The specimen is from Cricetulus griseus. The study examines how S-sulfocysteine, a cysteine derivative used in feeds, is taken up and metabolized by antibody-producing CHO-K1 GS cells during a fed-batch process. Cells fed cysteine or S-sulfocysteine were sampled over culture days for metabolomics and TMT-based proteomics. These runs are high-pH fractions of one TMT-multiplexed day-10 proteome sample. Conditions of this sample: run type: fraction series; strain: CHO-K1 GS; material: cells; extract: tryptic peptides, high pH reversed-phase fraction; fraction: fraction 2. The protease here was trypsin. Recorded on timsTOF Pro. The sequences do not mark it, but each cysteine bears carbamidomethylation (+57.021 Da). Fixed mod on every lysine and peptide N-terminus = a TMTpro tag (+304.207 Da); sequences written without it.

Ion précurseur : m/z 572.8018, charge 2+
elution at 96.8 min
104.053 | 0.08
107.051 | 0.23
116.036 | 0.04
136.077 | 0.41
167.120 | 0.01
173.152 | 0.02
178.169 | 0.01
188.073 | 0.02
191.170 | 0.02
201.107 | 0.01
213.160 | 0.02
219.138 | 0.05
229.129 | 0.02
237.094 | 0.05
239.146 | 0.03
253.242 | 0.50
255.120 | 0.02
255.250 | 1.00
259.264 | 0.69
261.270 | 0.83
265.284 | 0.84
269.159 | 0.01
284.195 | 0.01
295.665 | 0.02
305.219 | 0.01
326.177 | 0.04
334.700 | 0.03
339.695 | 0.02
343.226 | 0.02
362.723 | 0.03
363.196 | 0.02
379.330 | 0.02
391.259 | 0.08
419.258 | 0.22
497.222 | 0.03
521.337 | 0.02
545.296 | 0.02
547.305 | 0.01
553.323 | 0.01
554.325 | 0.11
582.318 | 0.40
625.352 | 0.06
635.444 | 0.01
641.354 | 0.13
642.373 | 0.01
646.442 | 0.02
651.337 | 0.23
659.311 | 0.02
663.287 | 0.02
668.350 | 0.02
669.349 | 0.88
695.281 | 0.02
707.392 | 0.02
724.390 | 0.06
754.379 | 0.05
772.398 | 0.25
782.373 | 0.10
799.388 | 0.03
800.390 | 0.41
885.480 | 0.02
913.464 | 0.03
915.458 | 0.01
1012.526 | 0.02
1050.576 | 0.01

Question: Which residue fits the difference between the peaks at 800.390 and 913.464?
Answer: Gap: 113.074 | Match: leucine or isoleucine (L/I) | Residue mass: 113.084

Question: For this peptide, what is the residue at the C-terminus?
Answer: That is asparagine (N).

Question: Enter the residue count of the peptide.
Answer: Number of residues: 7.

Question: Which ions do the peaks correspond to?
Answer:
419.258	b1 +N
582.318	b2 +Y
669.349	b3 +S
800.390	b4 +M
913.464	b5 +I
1012.526	b6 +V
116.036	y1-NH3
651.337	b3-H2O
782.373	b4-H2O
391.259	a1
554.325	a2
641.354	a3
772.398	a4
885.480	a5
104.053	immonium M
136.077	immonium Y

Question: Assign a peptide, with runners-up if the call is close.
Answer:
  NYSMIVN 0.90

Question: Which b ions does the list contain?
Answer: b1, b2, b3, b4, b5 and b6.

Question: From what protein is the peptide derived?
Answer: Calcyclin-binding protein (Cacybp, A0A8C2MRA1), residues 125 to 131.

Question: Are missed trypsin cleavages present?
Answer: The peptide contains none.